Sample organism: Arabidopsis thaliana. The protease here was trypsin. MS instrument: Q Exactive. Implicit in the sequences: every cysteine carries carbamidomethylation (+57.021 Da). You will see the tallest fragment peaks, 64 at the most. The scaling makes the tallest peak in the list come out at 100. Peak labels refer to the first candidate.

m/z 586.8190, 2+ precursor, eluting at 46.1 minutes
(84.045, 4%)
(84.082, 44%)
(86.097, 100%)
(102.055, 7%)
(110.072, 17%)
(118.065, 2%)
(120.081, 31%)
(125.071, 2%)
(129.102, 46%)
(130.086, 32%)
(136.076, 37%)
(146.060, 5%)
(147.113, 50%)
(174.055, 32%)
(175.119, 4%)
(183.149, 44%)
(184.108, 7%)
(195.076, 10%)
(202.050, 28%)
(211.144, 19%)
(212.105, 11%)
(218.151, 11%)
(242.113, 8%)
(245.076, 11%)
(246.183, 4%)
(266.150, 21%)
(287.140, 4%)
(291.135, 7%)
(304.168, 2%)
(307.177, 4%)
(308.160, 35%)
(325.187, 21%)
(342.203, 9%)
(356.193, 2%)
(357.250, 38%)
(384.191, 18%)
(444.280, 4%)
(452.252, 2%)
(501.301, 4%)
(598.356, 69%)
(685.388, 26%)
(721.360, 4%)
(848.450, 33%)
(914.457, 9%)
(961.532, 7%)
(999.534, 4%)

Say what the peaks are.
- imm K-NH3, 84.082
- imm L/I, 86.097
- y1-H2O, 129.102
- y1-NH3, 130.086
- imm Y, 136.076
- y1, 147.113
- int(PI-CO), 183.149
- a2, 184.108
- b2-NH3, 195.076
- int(PI), 211.144
- b2, 212.105
- int(SPG), 242.113
- b3-H2O, 307.177
- b3-NH3, 308.160
- b3, 325.187
- y3, 357.250
- y4, 444.280
- int(PGSPI), 452.252
- y5, 501.301
- y6, 598.356
- y7, 685.388
- y8, 848.450
- y9, 961.532

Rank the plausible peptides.
1. NPIYSPGSPIK, probability 0.99

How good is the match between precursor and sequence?
Since the calculated m/z is 586.8191, the error works out to -0.2 ppm.

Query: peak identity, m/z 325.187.
At m/z 325.187 the ion is b3, which denotes the first 3 residues (NPI), charge 1+.

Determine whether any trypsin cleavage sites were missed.
No site was missed.